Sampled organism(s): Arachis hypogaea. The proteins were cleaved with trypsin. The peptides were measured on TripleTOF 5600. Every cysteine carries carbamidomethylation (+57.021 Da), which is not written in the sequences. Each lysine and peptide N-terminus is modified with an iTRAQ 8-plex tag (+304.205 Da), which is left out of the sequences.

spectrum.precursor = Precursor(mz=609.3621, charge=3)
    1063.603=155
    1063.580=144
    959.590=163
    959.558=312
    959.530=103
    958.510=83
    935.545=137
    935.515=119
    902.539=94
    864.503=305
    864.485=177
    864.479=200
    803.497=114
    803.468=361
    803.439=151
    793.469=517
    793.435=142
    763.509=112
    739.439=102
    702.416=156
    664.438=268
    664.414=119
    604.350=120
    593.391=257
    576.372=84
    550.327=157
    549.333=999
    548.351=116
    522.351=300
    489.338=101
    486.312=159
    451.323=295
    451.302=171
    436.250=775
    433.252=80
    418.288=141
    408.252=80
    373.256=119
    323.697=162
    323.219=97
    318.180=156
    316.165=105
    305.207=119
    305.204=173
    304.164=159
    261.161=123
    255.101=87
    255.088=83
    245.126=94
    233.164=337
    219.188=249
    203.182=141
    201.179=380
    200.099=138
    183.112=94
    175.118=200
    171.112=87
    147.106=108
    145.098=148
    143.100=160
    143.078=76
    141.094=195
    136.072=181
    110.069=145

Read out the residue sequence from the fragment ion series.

From precursor m/z 609.3621 and charge 3+, the neutral mass comes to 1825.064 Da.

y ladder as read from the C-terminus, with water plus a proton (19.018) as the base:
y1 451.323: +432.305 = K(+304.21)
y2 522.351: +71.028 = A
y3 593.391: +71.040 = A
y4 664.438: +71.047 = A
y5 763.509: +99.071 = V
Intact peptide (MH+) less the final y ion: 1062.56 = an unresolved gap

Reading the b ions from the N-terminus, with a proton (1.007) as the start:
b1 436.250: +435.243 = M with the terminal +304.21
b2 549.333: +113.083 = L/I
b4 793.469: +244.136 = a mass that would fit F + P, or L/I + M
b5 864.503: +71.034 = A
b6 935.545: +71.042 = A

From b 935.545, y 763.509 and the neutral mass: 128.03 = Q

Putting the steps together: ML<244.136>AAQVAAAK. This is not a full sequence. L is written for L/I.

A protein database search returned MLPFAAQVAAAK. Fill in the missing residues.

PF accounts for the 244.136 gap (calc. 244.121).
The peptide's calculated mass is 1825.075 Da.

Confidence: 99%
Peak identities: 408.252 [a1], 436.250 [b1], 451.323 [y1], 522.351 [y2], 549.333 [b2], 576.372 [y3-NH3], 593.391 [y3], 664.438 [y4], 763.509 [y5], 793.469 [b4], 864.503 [b5], 935.545 [b6], 1063.580 [b7]